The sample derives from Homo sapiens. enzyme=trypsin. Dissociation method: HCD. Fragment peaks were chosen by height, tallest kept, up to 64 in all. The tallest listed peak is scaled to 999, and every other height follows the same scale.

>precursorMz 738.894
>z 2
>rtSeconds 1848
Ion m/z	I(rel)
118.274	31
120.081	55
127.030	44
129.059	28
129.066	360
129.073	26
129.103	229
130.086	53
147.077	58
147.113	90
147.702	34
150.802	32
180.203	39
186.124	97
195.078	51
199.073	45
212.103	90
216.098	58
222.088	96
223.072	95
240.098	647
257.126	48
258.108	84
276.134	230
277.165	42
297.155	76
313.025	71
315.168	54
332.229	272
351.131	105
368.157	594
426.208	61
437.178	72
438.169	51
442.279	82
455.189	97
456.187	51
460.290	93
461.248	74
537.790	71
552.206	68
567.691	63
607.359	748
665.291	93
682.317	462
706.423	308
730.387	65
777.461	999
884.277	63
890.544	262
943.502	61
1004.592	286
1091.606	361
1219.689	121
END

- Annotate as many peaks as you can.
  147.113: y1 +K
332.229: y3 +GK
460.290: y4 +Q
607.359: y5 +F
706.423: y6 +V
777.461: y7 +A
890.544: y8 +I
1004.592: y9 +N
1091.606: y10 +S
1219.689: y11 +Q
258.108: b2 +EQ
129.103: y1-H2O
130.086: y1-NH3
442.279: y4-H2O
240.098: b2-H2O
368.157: b3-H2O
455.189: b4-H2O
682.317: b6-H2O
730.387: p-NH3^2
186.124: int. GK
216.098: int. QS
257.126: int. QQ
276.134: int. FQ
297.155: int. SNI-H2O
315.168: int. SNI
461.248: int. FQGK
120.081: immonium F

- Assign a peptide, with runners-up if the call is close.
  EQQSNIAVFQGKK (high)

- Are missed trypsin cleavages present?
  Uncut after K12; total 1.

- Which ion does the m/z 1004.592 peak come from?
  It is y9 at m/z 1004.592: the last 9 residues (NIAVFQGKK), charge 1+.

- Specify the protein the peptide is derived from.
  Serum response factor-binding protein 1 (SRFBP1, Q8NEF9), residues 412 to 424.

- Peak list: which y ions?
  y1, y3, y4, y5, y6, y7, y8, y9, y10 and y11.